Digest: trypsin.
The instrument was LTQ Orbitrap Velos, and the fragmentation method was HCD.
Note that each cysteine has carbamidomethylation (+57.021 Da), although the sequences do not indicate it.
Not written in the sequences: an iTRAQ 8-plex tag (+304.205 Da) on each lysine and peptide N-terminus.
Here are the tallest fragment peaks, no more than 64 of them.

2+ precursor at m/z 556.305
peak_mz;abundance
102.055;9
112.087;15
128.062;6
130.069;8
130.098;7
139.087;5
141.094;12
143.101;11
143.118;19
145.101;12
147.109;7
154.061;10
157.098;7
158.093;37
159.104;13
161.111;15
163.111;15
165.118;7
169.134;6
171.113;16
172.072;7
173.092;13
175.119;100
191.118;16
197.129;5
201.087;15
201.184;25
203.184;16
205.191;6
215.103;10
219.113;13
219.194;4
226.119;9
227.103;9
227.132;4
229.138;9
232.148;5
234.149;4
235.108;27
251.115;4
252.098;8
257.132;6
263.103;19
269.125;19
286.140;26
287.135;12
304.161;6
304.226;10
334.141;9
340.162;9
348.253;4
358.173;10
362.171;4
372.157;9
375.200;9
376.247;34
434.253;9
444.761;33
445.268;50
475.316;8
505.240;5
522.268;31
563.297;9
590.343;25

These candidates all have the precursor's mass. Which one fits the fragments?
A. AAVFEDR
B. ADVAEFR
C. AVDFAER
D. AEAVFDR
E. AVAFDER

C fits best.

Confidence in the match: confident
Interpreted peaks:
175.119  y1
304.161  y2
375.200  y3
522.268  y4
376.247  b1
475.316  b2
590.343  b3
158.093  y1-NH3
287.135  y2-NH3
358.173  y3-NH3
505.240  y4-NH3
348.253  a1
334.141  DFA internal
362.171  VDF internal
102.055  Imm-E
112.087  Imm-R-NH3